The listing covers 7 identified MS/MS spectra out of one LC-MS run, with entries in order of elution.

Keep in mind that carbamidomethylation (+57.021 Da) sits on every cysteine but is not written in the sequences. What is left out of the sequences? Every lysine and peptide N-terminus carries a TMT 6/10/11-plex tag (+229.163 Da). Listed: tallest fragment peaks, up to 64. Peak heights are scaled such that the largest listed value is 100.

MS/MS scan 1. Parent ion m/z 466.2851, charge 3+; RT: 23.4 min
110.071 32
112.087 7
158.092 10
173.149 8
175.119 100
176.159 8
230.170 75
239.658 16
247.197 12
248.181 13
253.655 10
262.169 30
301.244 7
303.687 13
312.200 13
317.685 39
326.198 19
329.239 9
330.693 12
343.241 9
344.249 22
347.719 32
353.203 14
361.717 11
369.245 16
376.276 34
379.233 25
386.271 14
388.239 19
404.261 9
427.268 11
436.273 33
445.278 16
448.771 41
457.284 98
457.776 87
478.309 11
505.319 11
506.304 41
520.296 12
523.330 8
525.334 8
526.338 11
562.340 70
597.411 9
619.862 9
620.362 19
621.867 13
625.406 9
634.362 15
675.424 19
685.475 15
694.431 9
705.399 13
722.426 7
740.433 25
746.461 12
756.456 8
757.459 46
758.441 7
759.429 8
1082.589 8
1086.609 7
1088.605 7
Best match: RHQAIGEK, probability 0.99
Theoretical neutral mass: 1395.8352 Da | Precursor error: -1.3 ppm | Matched intensity: 36% | Bonds covered: 7 of 7 | Organism: Mus musculus
Interpreted peaks:
110.071  Imm-H
112.087  Imm-R-NH3
230.170  tag ion
253.655  b2-NH3 2+
262.169  b2 2+
317.685  b3-NH3 2+
326.198  b3 2+
353.203  b4-NH3 2+
361.717  b4 2+
376.276  y1
386.271  b1
505.319  y2
506.304  b2-NH3
523.330  b2
562.340  y3
634.362  b3-NH3
675.424  y4
694.431  a4
705.399  b4-NH3
722.426  b4
746.461  y5

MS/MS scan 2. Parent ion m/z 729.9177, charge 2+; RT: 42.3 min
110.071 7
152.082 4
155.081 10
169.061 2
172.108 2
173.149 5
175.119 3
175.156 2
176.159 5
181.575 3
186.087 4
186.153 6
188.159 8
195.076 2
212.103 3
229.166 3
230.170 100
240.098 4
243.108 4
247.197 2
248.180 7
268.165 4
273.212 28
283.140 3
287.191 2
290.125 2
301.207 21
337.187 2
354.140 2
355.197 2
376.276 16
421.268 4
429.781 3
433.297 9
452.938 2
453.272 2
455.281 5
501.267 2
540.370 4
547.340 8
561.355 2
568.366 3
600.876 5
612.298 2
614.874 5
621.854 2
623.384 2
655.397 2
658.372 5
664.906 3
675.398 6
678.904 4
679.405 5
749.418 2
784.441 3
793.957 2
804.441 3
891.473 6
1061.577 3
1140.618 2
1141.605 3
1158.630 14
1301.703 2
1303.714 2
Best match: APGLSEQNGK, probability 0.99
Theoretical neutral mass: 1457.8244 Da | Precursor error: -2.4 ppm | Matched intensity: 63% | Bonds covered: 9 of 9 | Organism: Mus musculus
Interpreted peaks:
230.170  tag ion
268.165  int PGL
273.212  a1
301.207  b1
355.197  int PGLS
376.276  y1
433.297  y2
455.281  b3
540.370  a4
547.340  y3
568.366  b4
612.298  int PGLSEQ
655.397  b5
658.372  y4-NH3
675.398  y4
784.441  b6
804.441  y5
891.473  y6
1061.577  y8
1140.618  y9-H2O
1141.605  y9-NH3
1158.630  y9

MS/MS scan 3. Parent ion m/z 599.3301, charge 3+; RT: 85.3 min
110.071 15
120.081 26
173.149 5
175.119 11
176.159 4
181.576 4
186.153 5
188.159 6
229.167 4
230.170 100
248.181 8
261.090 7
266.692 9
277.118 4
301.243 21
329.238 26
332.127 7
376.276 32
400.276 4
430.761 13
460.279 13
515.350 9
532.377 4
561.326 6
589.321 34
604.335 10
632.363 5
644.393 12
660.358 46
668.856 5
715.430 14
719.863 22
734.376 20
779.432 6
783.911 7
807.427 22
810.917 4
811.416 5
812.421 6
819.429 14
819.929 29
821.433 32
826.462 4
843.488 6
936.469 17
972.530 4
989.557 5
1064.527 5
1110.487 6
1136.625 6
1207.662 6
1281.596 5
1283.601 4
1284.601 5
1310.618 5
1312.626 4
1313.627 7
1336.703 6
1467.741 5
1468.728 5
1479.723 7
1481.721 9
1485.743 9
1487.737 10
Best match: VMEAFEQAERK, probability 0.99
Theoretical neutral mass: 1794.9704 Da | Precursor error: -1.1 ppm | Matched intensity: 66% | Bonds covered: 9 of 10 | Organism: Mus musculus
Interpreted peaks:
120.081  Imm-F
230.170  tag ion
261.090  int ME
266.692  y2 2+
277.118  int FE
301.243  a1
329.238  b1
332.127  int MEA
376.276  y1
430.761  y5 2+
460.279  b2
515.350  y2-NH3
532.377  y2
561.326  a3
589.321  b3
604.335  y8 2+
632.363  a4
644.393  y3-NH3
660.358  b4
668.856  y9 2+
715.430  y4-NH3
734.376  y10 2+
779.432  a5
807.427  b5
843.488  y5-NH3
936.469  b6
972.530  y6-NH3
989.557  y6
1064.527  b7
1136.625  y7
1207.662  y8
1336.703  y9
1467.741  y10

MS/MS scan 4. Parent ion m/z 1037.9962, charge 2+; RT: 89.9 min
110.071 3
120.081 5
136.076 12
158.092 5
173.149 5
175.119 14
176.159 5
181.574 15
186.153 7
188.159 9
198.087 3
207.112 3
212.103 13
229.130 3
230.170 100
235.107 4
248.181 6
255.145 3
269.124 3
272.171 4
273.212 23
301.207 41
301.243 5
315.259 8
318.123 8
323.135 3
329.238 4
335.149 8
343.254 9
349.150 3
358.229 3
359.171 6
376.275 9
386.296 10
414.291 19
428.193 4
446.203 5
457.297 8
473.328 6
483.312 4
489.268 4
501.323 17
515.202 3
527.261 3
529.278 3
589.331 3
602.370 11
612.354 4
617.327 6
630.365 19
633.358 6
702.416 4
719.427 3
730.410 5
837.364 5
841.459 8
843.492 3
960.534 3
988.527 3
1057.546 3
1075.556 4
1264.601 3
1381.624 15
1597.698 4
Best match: AISEPNFSVAYANM[Oxidation]CR, probability 0.99
Theoretical neutral mass: 2073.9815 Da | Precursor error: -1.8 ppm | Matched intensity: 67% | Bonds covered: 9 of 15 | Organism: Mus musculus
Interpreted peaks:
120.081  Imm-F
136.076  Imm-Y
158.092  y1-NH3
175.119  y1
230.170  tag ion
273.212  a1
301.207  b1
318.123  y2-NH3
335.149  y2
349.150  int NFS
359.171  int PNF
386.296  a2
414.291  b2
446.203  int PNFS
473.328  a3
483.312  b3-H2O
501.323  b3
602.370  a4
612.354  b4-H2O
630.365  b4
837.364  y7-CH4SO
841.459  b6
960.534  a7
988.527  b7
1057.546  b8-H2O
1075.556  b8
1381.624  y12-CH4SO
1597.698  y14-CH4SO
Apparently also in the isolation window: VCQLLVNEQEPCK [z=2] - y1 376.275, b2 489.268, b3 617.327, y3 633.358, b4 730.410, b5 843.492

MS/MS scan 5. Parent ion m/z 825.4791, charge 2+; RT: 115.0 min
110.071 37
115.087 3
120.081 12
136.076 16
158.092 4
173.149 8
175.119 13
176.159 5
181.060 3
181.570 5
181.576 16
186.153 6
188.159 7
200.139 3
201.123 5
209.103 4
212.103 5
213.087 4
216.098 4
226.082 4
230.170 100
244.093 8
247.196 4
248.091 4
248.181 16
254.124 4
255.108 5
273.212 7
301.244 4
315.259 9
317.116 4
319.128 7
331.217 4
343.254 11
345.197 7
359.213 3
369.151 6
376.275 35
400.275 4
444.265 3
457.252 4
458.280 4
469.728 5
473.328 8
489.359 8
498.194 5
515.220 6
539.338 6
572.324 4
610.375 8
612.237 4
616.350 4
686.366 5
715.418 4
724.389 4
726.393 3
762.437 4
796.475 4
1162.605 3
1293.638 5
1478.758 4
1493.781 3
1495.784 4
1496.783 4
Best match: LGSEVLMSDLK, probability 0.90
Theoretical neutral mass: 1648.9475 Da | Precursor error: -2.4 ppm | Matched intensity: 34% | Bonds covered: 6 of 10 | Organism: Mus musculus
Interpreted peaks:
230.170  tag ion
315.259  a1
343.254  b1
376.275  y1
400.275  b2
489.359  y2
616.350  b4
715.418  b5

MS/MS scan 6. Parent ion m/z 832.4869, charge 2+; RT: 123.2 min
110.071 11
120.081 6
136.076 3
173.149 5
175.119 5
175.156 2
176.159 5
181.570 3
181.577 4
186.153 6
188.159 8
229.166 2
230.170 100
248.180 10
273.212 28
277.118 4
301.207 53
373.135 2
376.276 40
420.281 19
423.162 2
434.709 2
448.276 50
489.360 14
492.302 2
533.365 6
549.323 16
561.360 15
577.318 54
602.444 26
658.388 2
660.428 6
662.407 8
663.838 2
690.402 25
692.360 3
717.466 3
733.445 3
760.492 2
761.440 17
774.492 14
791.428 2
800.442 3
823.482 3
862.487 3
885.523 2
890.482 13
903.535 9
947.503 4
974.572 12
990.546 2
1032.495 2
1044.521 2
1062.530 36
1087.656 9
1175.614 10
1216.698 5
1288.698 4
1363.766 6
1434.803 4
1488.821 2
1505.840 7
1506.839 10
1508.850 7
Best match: AFELAEGDLLK, probability 0.99
Theoretical neutral mass: 1662.9598 Da | Precursor error: -0.3 ppm | Matched intensity: 81% | Bonds covered: 10 of 10 | Organism: Mus musculus
Interpreted peaks:
120.081  Imm-F
230.170  tag ion
273.212  a1
277.118  int FE
301.207  b1
373.135  int AEGD
376.276  y1
420.281  a2
448.276  b2
489.360  y2
549.323  a3
577.318  b3
602.444  y3
662.407  a4
690.402  b4
717.466  y4
733.445  a5
761.440  b5
774.492  y5
823.482  parent-H2O 2+
862.487  a6
885.523  y6-H2O
890.482  b6
903.535  y6
947.503  b7
974.572  y7
1044.521  b8-H2O
1062.530  b8
1087.656  y8
1175.614  b9
1216.698  y9
1288.698  b10
1363.766  y10

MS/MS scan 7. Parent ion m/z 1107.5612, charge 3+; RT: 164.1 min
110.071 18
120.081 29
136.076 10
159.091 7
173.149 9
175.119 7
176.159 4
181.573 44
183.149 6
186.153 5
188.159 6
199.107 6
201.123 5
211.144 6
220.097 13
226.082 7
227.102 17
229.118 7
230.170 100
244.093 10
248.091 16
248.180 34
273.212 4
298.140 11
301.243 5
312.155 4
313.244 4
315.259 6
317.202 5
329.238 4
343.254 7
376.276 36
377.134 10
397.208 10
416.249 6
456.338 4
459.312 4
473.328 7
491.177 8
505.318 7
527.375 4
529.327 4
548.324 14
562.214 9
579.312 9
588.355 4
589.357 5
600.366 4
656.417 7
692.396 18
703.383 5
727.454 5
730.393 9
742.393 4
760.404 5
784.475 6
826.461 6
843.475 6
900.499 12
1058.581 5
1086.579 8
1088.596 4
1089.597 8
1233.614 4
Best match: SVQGELGWIASPLEGGWEEVSIM[Oxidation]DEK, probability 0.90
Theoretical neutral mass: 3319.6688 Da | Precursor error: -2.1 ppm | Matched intensity: 30% | Bonds covered: 7 of 25 | Organism: Mus musculus
Interpreted peaks:
159.091  Imm-W
230.170  tag ion
317.202  b1
376.276  y1
505.318  y2
703.383  y4-CH4SO
730.393  b5
843.475  b6
900.499  b7
1058.581  a8
1086.579  b8

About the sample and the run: Taxon: Mus musculus. Sample details: strain: C57BL/6J background; material: hippocampus; time: postnatal day 20; extract: total proteome (phospho-enrichment flow-through), high-pH reversed-phase fraction; tmt mix: 5 control and 5 Ndr1/2 double knockout hippocampi; fraction: high-pH fraction 4. Digestion enzyme: trypsin. These are HCD spectra acquired on Orbitrap Eclipse.